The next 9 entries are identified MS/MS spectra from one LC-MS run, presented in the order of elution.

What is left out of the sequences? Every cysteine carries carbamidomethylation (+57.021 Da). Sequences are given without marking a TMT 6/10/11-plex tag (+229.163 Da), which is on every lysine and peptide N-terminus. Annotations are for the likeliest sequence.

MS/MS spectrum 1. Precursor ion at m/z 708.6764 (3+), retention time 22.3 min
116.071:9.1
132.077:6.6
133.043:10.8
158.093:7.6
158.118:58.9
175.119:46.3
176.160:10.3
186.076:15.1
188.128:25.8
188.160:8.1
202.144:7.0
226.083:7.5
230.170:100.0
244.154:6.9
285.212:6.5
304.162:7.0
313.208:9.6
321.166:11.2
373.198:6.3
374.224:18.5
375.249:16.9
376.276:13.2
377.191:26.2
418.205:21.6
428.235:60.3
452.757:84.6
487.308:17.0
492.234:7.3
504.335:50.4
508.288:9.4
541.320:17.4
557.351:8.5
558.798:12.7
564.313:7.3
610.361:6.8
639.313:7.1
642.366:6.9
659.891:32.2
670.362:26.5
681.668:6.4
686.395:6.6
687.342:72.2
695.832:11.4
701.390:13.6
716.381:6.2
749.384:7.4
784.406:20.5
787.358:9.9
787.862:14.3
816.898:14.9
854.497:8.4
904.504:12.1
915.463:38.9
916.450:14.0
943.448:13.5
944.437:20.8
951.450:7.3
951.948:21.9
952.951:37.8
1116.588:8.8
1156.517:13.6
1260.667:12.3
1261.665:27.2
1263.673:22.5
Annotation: 175.119 -> y1 | 304.162 -> y2 | 418.205 -> y3 | 904.504 -> y5 | 452.757 -> y5++ | 1116.588 -> y7 | 558.798 -> y7++ | 695.832 -> y9++ | 816.898 -> y11++ | 492.234 -> b2 | 158.093 -> y1-NH3 | 428.235 -> b2-CH4SO | 541.320 -> b3-CH4SO | 670.362 -> b4-CH4SO | 784.406 -> b5-CH4SO | 944.437 -> b6-CH4SO | 1156.517 -> b8-CH4SO | 687.342 -> prec-CH4SO+++ | 133.043 -> C(cam) immonium | 230.170 -> cleaved tag
Potential peptides:
  M[Oxidation]DLENCPDKENER - 0.99

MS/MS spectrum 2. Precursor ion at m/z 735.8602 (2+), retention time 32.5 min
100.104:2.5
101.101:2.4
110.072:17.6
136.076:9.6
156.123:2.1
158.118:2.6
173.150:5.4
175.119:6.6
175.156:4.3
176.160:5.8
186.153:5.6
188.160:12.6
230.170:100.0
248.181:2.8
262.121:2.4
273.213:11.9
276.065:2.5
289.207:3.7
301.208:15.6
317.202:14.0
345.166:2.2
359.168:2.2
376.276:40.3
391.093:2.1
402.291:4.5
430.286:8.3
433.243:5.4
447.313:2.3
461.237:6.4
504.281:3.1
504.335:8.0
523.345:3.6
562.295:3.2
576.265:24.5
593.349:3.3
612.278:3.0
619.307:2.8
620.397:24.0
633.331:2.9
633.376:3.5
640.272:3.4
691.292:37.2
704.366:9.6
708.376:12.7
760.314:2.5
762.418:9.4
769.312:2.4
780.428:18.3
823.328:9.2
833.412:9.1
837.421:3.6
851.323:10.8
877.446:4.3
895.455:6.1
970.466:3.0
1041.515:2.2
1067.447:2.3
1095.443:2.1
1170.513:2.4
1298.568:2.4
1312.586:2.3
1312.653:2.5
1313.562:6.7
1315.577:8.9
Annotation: 376.276 -> y1 | 523.345 -> y2 | 620.397 -> y3 | 780.428 -> y4 | 895.455 -> y5 | 1170.513 -> y7 | 301.208 -> b1 | 461.237 -> b2 | 576.265 -> b3 | 691.292 -> b4 | 851.323 -> b5 | 1095.443 -> b7 | 762.418 -> y4-H2O | 877.446 -> y5-H2O | 273.213 -> a1 | 433.243 -> a2 | 823.328 -> a5 | 1067.447 -> a7 | 391.093 -> int(CDD) | 230.170 -> cleaved tag
Potential peptides:
  ACDDCPFK - 0.99

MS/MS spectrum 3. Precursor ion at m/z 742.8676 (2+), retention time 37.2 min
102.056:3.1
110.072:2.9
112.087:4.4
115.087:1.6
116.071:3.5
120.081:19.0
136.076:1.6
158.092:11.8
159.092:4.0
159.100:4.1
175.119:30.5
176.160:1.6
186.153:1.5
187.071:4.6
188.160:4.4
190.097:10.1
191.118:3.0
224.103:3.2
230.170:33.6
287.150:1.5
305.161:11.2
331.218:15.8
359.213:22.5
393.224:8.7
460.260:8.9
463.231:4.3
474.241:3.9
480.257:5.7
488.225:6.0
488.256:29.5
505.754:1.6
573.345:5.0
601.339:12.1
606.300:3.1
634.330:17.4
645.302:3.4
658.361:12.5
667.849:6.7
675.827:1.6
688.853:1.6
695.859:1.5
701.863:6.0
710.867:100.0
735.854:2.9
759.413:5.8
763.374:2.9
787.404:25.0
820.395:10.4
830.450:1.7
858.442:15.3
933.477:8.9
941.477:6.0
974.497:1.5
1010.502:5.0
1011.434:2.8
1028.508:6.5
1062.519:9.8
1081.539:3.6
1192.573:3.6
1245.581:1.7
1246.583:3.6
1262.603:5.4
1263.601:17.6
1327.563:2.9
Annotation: 175.119 -> y1 | 393.224 -> y3 | 480.257 -> y4 | 359.213 -> b1 | 488.256 -> b2 | 601.339 -> b3 | 658.361 -> b4 | 787.404 -> b5 | 858.442 -> b6 | 158.092 -> y1-NH3 | 305.161 -> y2-NH3 | 463.231 -> y4-NH3 | 634.330 -> y6-CH4SO | 763.374 -> y7-CH4SO | 820.395 -> y8-CH4SO | 933.477 -> y9-CH4SO | 1062.519 -> y10-CH4SO | 941.477 -> b7-CH4SO | 1028.508 -> b8-CH4SO | 331.218 -> a1 | 460.260 -> a2 | 573.345 -> a3 | 759.413 -> a5 | 830.450 -> a6 | 710.867 -> prec-CH4SO++ | 187.071 -> int(GE) | 102.056 -> E immonium | 112.087 -> R-NH3 immonium | 120.081 -> F immonium | 230.170 -> cleaved tag
Potential peptides:
  EELGEAM[Oxidation]SAFR - 0.99

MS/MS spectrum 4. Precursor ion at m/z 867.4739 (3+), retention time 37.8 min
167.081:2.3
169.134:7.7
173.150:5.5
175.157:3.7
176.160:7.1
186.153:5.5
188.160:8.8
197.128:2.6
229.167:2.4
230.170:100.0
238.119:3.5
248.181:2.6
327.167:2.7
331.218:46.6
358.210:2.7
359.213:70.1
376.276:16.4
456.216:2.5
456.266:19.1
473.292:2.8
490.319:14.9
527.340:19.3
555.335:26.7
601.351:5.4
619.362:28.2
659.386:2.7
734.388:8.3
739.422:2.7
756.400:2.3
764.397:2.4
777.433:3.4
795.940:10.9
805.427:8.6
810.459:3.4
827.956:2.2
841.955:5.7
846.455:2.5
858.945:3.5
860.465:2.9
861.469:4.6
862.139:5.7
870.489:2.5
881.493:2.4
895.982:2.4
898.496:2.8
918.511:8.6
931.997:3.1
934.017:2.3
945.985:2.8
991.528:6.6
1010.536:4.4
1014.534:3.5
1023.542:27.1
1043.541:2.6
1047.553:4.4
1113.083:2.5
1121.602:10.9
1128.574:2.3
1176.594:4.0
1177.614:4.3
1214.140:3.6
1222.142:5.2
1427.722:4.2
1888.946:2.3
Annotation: 376.276 -> y1 | 490.319 -> y2 | 619.362 -> y3 | 734.388 -> y4 | 805.427 -> y5 | 918.511 -> y6 | 1047.553 -> y7 | 1176.594 -> y8 | 795.940 -> y10++ | 860.465 -> y11++ | 895.982 -> y12++ | 1023.542 -> y15++ | 1121.602 -> y17++ | 359.213 -> b1 | 456.266 -> b2 | 555.335 -> b3 | 739.422 -> b5 | 810.459 -> b6 | 881.493 -> b7 | 1010.536 -> b8 | 777.433 -> b11++ | 841.955 -> b12++ | 898.496 -> b13++ | 934.017 -> b14++ | 991.528 -> b15++ | 473.292 -> y2-NH3 | 601.351 -> y3-H2O | 1014.534 -> y15-H2O++ | 331.218 -> a1 | 527.340 -> a3 | 861.469 -> prec-H2O+++ | 169.134 -> int(PV-CO) | 197.128 -> int(PV) | 327.167 -> int(PSAA) | 230.170 -> cleaved tag
Potential peptides:
  EPVPSAAEGKEELADENK - 0.99

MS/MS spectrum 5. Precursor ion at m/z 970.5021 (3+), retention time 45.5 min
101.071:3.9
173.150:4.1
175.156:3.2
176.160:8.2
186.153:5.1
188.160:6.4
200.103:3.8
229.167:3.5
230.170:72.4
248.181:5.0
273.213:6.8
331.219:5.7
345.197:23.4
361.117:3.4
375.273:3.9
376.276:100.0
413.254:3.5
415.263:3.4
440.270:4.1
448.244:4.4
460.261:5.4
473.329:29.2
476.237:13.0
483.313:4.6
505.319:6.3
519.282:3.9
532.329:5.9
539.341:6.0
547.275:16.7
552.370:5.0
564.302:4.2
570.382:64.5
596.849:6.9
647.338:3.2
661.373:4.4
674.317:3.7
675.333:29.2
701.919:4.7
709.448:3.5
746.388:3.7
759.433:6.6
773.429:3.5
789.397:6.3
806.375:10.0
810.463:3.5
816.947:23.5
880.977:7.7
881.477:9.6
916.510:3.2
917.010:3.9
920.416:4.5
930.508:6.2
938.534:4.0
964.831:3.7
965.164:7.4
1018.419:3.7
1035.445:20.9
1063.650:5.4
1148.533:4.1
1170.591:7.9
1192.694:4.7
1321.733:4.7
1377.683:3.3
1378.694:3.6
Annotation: 376.276 -> y1 | 505.319 -> y2 | 1063.650 -> y5 | 532.329 -> y5++ | 1192.694 -> y6 | 596.849 -> y6++ | 1321.733 -> y7 | 661.373 -> y7++ | 345.197 -> b1 | 476.237 -> b2 | 547.275 -> b3 | 675.333 -> b4 | 806.375 -> b5 | 920.416 -> b6 | 1035.445 -> b7 | 1148.533 -> b8 | 773.429 -> y9-NH3++ | 1018.419 -> b7-NH3 | 448.244 -> a2 | 519.282 -> a3 | 647.338 -> a4 | 964.831 -> prec-NH3+++ | 200.103 -> int(AQ) | 361.117 -> int(MND) | 101.071 -> Q immonium | 230.170 -> cleaved tag | 965.164 -> prec-NH3+++ iso1
Potential peptides:
  DMAQMNDLQAQIEESNKEK - 0.99

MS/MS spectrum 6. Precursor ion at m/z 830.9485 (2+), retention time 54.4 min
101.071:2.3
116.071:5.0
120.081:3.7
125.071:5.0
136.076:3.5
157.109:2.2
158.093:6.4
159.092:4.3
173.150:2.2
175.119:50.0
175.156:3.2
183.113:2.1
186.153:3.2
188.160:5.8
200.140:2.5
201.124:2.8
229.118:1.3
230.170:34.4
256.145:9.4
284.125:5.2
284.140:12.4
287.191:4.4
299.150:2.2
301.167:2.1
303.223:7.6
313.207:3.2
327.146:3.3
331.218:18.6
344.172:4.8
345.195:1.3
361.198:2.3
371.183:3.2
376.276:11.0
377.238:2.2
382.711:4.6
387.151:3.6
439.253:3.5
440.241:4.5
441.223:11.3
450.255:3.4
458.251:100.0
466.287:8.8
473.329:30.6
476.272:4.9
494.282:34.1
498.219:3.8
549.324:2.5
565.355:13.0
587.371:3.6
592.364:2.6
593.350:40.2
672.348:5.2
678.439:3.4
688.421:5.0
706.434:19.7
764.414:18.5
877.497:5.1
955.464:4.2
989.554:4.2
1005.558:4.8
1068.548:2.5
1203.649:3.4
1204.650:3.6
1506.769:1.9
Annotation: 175.119 -> y1 | 361.198 -> y2 | 458.251 -> y3 | 672.348 -> y5 | 955.464 -> y8 | 1068.548 -> y9 | 331.218 -> b1 | 494.282 -> b2 | 593.350 -> b3 | 706.434 -> b4 | 989.554 -> b7 | 1203.649 -> b9 | 157.109 -> y1-H2O | 158.093 -> y1-NH3 | 344.172 -> y2-NH3 | 440.241 -> y3-H2O | 441.223 -> y3-NH3 | 476.272 -> b2-H2O | 688.421 -> b4-H2O | 303.223 -> a1 | 466.287 -> a2 | 565.355 -> a3 | 678.439 -> a4 | 256.145 -> int(PW-CO) | 284.125 -> int(PAD) | 284.140 -> int(PW) | 498.219 -> int(PADVD) | 136.076 -> Y immonium | 159.092 -> W immonium | 230.170 -> cleaved tag | 1204.650 -> b9 iso1
Potential peptides:
  TYVLPADVDPWR - 0.99

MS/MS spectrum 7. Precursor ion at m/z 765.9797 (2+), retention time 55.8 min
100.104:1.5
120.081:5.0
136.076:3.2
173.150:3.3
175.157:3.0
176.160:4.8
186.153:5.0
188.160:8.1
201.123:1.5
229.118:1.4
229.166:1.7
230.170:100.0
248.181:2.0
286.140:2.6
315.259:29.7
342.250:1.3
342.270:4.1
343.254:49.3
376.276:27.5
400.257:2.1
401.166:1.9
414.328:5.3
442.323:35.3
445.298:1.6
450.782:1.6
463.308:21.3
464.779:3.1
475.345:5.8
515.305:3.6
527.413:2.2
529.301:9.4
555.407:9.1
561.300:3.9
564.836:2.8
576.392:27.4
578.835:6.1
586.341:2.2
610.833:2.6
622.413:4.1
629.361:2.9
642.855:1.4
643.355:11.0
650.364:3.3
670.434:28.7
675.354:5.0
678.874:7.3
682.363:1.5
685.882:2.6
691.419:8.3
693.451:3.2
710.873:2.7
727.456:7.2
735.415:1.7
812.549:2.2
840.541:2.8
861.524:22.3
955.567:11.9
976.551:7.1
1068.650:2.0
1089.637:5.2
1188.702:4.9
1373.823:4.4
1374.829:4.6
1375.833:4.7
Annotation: 376.276 -> y1 | 463.308 -> y2 | 576.392 -> y3 | 691.419 -> y4 | 861.524 -> y6 | 976.551 -> y7 | 1089.637 -> y8 | 1188.702 -> y9 | 343.254 -> b1 | 442.323 -> b2 | 555.407 -> b3 | 670.434 -> b4 | 727.456 -> b5 | 840.541 -> b6 | 955.567 -> b7 | 1068.650 -> b8 | 445.298 -> y2-H2O | 586.341 -> y9-NH3++ | 315.259 -> a1 | 414.328 -> a2 | 527.413 -> a3 | 812.549 -> a6 | 201.123 -> int(IS) | 229.118 -> int(ID) | 286.140 -> int(IDG) | 401.166 -> int(DGID) | 230.170 -> cleaved tag
Potential peptides:
  IVIDGIDISK - 0.99

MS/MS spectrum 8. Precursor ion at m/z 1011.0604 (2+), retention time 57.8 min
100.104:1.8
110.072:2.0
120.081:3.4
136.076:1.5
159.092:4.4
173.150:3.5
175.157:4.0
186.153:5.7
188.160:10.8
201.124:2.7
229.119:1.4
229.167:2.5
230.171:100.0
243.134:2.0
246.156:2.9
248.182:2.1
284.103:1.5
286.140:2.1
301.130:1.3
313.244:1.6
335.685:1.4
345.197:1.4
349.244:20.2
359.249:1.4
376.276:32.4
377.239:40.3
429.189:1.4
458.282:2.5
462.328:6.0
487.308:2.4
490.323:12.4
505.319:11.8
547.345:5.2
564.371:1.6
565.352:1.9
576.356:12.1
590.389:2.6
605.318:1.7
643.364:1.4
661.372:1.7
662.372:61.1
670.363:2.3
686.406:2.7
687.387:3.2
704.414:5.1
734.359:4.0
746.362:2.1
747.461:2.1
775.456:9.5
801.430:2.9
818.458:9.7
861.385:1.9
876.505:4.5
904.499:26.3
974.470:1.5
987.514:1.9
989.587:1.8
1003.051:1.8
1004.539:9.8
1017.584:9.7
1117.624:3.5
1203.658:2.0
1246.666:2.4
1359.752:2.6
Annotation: 376.276 -> y1 | 505.319 -> y2 | 576.356 -> y3 | 704.414 -> y4 | 818.458 -> y5 | 1004.539 -> y6 | 1117.624 -> y7 | 1246.666 -> y8 | 1359.752 -> y9 | 377.239 -> b1 | 490.323 -> b2 | 547.345 -> b3 | 662.372 -> b4 | 775.456 -> b5 | 904.499 -> b6 | 1017.584 -> b7 | 1203.658 -> b8 | 359.249 -> y1-NH3 | 487.308 -> y2-H2O | 686.406 -> y4-H2O | 687.387 -> y4-NH3 | 801.430 -> y5-NH3 | 987.514 -> y6-NH3 | 349.244 -> a1 | 462.328 -> a2 | 747.461 -> a5 | 876.505 -> a6 | 989.587 -> a7 | 201.124 -> int(DI-CO) | 229.119 -> int(DI) | 243.134 -> int(IE) | 286.140 -> int(LGD) | 301.130 -> int(WN) | 429.189 -> int(WNQ) | 120.081 -> F immonium | 159.092 -> W immonium | 230.171 -> cleaved tag
Potential peptides:
  FLGDIEIWNQAEK - 0.99

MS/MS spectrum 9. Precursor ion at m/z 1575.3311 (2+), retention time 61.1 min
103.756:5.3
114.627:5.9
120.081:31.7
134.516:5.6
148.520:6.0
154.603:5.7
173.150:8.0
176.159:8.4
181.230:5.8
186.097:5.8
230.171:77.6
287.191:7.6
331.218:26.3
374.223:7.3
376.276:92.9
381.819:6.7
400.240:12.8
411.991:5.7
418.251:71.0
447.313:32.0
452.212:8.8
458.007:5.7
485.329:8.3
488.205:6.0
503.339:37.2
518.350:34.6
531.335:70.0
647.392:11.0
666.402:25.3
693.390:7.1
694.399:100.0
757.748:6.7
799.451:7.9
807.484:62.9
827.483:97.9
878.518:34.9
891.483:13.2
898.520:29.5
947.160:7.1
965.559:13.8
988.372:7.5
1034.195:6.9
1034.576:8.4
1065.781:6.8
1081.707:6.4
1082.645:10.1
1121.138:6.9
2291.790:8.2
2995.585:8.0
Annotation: 376.276 -> y1 | 447.313 -> y2 | 518.350 -> y3 | 647.392 -> y4 | 891.483 -> y6 | 331.218 -> b1 | 418.251 -> b2 | 531.335 -> b3 | 694.399 -> b4 | 807.484 -> b5 | 878.518 -> b6 | 965.559 -> b7 | 827.483 -> y6-CH4SO | 898.520 -> y7-CH4SO | 1082.645 -> y9-CH4SO | 400.240 -> b2-H2O | 1034.576 -> b8-H2O | 503.339 -> a3 | 666.402 -> a4 | 120.081 -> F immonium | 230.171 -> cleaved tag
Potential peptides:
  TSLYLASSASAEFFADIALAPM[Oxidation]EAAK - 0.90

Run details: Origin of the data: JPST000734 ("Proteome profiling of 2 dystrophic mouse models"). Sample origin: Mus musculus. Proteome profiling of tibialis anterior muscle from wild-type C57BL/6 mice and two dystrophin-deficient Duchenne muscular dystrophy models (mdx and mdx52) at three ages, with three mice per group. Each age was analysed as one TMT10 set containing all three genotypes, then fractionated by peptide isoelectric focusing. Experimental condition: strain: C57BL/6 background; material: tibialis anterior muscle; health: mixed: healthy and Duchenne muscular dystrophy models; multiplexed genotypes: wild type, mdx, mdx52 (3 mice each); fraction: IEF fraction 28. Proteolytic enzyme: trypsin. These are HCD spectra acquired on Q Exactive.